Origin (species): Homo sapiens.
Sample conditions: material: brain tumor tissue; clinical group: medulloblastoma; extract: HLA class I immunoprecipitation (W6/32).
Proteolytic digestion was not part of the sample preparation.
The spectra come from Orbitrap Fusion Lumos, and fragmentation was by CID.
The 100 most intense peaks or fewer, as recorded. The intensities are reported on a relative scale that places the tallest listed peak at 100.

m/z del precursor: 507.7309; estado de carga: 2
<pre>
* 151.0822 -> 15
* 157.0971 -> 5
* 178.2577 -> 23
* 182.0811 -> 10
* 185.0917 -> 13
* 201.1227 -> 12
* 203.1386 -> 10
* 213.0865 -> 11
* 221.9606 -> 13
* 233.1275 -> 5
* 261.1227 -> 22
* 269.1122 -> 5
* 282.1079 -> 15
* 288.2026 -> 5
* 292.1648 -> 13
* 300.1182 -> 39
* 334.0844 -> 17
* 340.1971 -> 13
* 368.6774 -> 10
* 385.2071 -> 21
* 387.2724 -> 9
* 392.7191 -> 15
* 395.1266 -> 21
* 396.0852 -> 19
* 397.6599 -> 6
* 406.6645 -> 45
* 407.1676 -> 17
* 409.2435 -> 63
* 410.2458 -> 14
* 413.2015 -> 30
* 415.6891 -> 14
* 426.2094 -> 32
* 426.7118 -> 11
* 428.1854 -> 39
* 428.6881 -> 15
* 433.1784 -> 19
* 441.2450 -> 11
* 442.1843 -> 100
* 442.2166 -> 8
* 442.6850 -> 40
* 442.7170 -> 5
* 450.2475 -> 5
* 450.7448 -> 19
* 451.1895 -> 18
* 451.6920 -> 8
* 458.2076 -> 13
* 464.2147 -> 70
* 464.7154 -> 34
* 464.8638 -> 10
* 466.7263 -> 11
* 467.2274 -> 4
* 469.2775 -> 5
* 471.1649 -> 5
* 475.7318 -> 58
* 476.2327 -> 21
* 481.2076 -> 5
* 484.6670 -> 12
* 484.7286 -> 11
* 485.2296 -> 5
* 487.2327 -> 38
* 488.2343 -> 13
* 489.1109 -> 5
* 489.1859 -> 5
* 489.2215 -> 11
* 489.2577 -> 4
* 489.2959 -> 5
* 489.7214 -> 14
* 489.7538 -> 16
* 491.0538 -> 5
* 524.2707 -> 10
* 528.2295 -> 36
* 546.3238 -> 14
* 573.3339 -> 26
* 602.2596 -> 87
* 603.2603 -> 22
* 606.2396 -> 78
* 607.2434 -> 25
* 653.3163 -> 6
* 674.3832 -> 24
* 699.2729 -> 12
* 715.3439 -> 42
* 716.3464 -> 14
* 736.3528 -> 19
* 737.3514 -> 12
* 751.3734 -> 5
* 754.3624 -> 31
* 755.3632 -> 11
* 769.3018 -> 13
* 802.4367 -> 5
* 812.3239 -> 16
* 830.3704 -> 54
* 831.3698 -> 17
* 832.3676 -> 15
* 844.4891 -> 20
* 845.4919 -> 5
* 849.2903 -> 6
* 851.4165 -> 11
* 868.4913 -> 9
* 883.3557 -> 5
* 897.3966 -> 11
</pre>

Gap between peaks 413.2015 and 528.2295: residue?
A difference of 115.0280 is observed; it matches aspartate (D), residue mass 115.0269.

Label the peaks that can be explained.
ion	m/z
a2	157.0971
b2	185.0917
y2	203.1386
b3-H2O	282.1079
b3	300.1182
y3	340.1971
a4	385.2071
b7-H2O²⁺	397.6599
b7²⁺	406.6645
b7²⁺+i	407.1676
b4	413.2015
y7²⁺	415.6891
b8-H2O²⁺	433.1784
b8²⁺	442.1843
b8²⁺+i	442.6850
y8²⁺	464.2147
y8²⁺+i	464.7154
internal DM(+15.99)HA	471.1649
prec-CH4SO²⁺	475.7318
prec-CH4SO²⁺+i	476.2327
y4	487.2327
y4+i	488.2343
b5	528.2295
y5	602.2596
y5+i	603.2603
y6	715.3439
y6+i	716.3464
b7	812.3239
y7	830.3704
y7+i	831.3698
y7+2i	832.3676
b8	883.3557

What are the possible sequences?
SPDLDM(+15.99)HAL
Estimated probability: 99%
Close rivals: none found

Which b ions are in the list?
b2, b3, b4, b5, b7 and b8.

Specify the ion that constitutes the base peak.
Peak at m/z 442.1843, assigned b8²⁺: the first 8 residues (SPDLDMHA), charge 2+.

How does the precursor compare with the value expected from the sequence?
The m/z calculates to 507.7317, so the error is -1.5 ppm.